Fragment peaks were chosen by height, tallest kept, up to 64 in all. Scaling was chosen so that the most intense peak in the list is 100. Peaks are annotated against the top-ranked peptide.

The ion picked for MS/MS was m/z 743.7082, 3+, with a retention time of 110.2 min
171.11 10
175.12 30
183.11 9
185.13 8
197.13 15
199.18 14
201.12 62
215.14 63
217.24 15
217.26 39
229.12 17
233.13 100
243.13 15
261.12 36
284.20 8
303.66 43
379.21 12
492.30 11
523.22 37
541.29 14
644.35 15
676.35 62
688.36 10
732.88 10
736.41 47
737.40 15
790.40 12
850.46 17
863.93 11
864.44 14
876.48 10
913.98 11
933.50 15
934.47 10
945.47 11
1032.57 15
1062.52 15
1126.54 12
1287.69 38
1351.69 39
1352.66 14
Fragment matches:
mz,ion
175.12,y1 +R
379.21,y3 +GF
492.30,y4 +L
736.41,y6 +PF
850.46,y7 +N
1126.54,y9 +EM[+15.9949]
1351.69,y11 +PK
676.35,y11^2
732.88,y12^2 +L
790.40,y13^2 +D
945.47,y15^2 +YF
243.13,b2 +EL
933.50,y8-CH4SO
1287.69,y11-CH4SO
644.35,y11-CH4SO^2
215.14,a2
523.22,int. PYFD
Leading candidate: ELPYFDLPKEM[+15.9949]NPFLGFR, 99%
Calculated monoisotopic mass: 2228.0976 Da; Matched intensity: 46%; Cleavages seen: 11 of 17; Protein match: Phosphoenolpyruvate-protein phosphotransferase (ptsI, P45595); Residues: 343-360; Protein's organism: Streptococcus mutans; Order not shown by the fragments: E1-L2, Y4-F5, P8-K9, E10-M11, P13-F14, G16-F17

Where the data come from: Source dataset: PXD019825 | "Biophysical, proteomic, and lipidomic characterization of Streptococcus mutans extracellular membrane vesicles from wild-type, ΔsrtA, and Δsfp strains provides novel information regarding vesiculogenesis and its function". The sample material stems from Streptococcus mutans serotype C. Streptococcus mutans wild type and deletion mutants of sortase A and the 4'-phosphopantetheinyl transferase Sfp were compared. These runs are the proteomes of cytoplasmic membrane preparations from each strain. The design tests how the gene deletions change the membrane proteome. Conditions of this sample: material: cytoplasmic membrane; medium: Terleckyj defined medium; genotype: wild type. Digestion protease: trypsin. The data come from Q Exactive HF.